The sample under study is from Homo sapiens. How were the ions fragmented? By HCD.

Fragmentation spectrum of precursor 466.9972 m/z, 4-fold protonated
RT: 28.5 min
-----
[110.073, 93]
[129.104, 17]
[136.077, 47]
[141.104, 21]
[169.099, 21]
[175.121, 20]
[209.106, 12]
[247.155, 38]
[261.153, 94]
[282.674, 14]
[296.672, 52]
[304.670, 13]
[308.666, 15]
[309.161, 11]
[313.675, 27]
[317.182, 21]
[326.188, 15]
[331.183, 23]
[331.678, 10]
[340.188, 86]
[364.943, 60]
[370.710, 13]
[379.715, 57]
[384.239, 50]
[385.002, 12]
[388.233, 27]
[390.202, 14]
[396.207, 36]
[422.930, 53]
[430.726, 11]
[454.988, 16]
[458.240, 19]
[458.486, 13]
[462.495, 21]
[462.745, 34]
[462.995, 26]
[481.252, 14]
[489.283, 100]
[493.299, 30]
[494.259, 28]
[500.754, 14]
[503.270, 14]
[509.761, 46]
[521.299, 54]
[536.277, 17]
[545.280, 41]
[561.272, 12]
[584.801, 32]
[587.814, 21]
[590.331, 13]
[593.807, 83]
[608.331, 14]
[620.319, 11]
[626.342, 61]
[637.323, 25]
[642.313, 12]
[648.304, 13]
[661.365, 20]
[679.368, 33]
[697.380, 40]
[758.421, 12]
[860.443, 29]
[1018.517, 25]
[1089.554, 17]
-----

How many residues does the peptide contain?
The peptide is 17 residues long.

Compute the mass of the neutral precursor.
Multiplying (m/z − 1.00728) by 4 gives a neutral mass of 1863.960 Da.

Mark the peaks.
m/z 175.121: y1
m/z 388.233: y3
m/z 489.283: y4
m/z 626.342: y5
m/z 313.675: y5²⁺
m/z 697.380: y6
m/z 860.443: y7
m/z 430.726: y7²⁺
m/z 481.252: y8²⁺
m/z 1018.517: y9
m/z 509.761: y9²⁺
m/z 1089.554: y10
m/z 545.280: y10²⁺
m/z 593.807: y11²⁺
m/z 396.207: y11³⁺
m/z 637.323: y12²⁺
m/z 384.239: b3
m/z 521.299: b4
m/z 261.153: b4²⁺
m/z 296.672: b5²⁺
m/z 679.368: b6
m/z 340.188: b6²⁺
m/z 503.270: b10²⁺
m/z 584.801: b11²⁺
m/z 390.202: b11³⁺
m/z 620.319: b12²⁺
m/z 608.331: y5-H2O
m/z 304.670: y5-H2O²⁺
m/z 500.754: y9-H2O²⁺
m/z 536.277: y10-H2O²⁺
m/z 661.365: b6-H2O
m/z 331.183: b6-H2O²⁺
m/z 331.678: b6-NH3²⁺
m/z 494.259: b10-H2O²⁺
m/z 462.495: precursor-H2O⁴⁺
m/z 462.745: precursor-NH3⁴⁺
m/z 141.104: int PA-CO
m/z 169.099: int PA
m/z 209.106: int HA
m/z 561.272: int PAGTYA
m/z 110.073: imm H
m/z 136.077: imm Y
m/z 462.995: precursor-NH3⁴⁺ M+1

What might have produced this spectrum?
RVQHASPAGTYAHTVNR (99%)

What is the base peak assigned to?
Peak m/z 489.283 -> y4: the last 4 residues (TVNR), charge 1+.